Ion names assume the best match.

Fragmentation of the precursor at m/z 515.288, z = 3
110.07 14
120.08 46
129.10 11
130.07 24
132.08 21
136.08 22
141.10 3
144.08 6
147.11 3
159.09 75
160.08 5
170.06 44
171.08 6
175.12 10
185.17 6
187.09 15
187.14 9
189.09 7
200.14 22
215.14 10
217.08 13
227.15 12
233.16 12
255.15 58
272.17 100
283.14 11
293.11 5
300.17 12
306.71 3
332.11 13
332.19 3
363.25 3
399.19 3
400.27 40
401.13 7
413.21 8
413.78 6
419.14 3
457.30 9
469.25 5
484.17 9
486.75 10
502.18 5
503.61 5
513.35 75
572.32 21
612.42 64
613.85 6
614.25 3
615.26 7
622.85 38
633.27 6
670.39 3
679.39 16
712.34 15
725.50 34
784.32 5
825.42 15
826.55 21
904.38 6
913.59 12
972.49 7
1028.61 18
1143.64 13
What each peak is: {"y1 +R": 175.12, "y2 +P": 272.17, "y3 +K": 400.27, "y4 +L": 513.35, "y5 +V": 612.42, "y5^2": 306.71, "y6 +L": 725.50, "y6^2": 363.25, "y7 +T": 826.55, "y7^2": 413.78, "y8 +S": 913.59, "y8^2": 457.30, "y9 +D": 1028.61, "y10 +D": 1143.64, "y10^2": 572.32, "y11^2 +T": 622.85, "y12^2 +L": 679.39, "b2 +WL": 300.17, "y11-H2O^2": 613.85, "y12-H2O^2": 670.39, "ST-H2O internal": 171.08, "LT-CO internal": 187.14, "ST internal": 189.09, "LT internal": 215.14, "TD internal": 217.08, "TDD internal": 332.11, "TDDS internal": 419.14, "imm W": 159.09}
Ranked matches:
* WLTDDSTLVLKPR (very strong, 99%)
Mods: none
Chemical formula: C70H114N18O21
Calculated monoisotopic mass: 1542.8406 Da
Protein: Tol-Pal system protein TolB (tolB, A1AZV4)
Neutral mass: 1542.842 Da
Likely interfering peptide: APEHFTYELFLDQHGQK, charge 4, m/z 515.75; its peaks: y1 147.11, y3 332.19, y4 469.25, y6 712.34, y7 825.42, y8 972.49

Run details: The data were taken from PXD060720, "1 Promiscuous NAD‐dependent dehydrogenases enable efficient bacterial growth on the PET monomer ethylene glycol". The sample analysed here came from Paracoccus denitrificans SD1. Recorded for this sample: material: cells. The proteins underwent trypsin digestion. Note that the data were acquired on Orbitrap Exploris 480 with HCD fragmentation.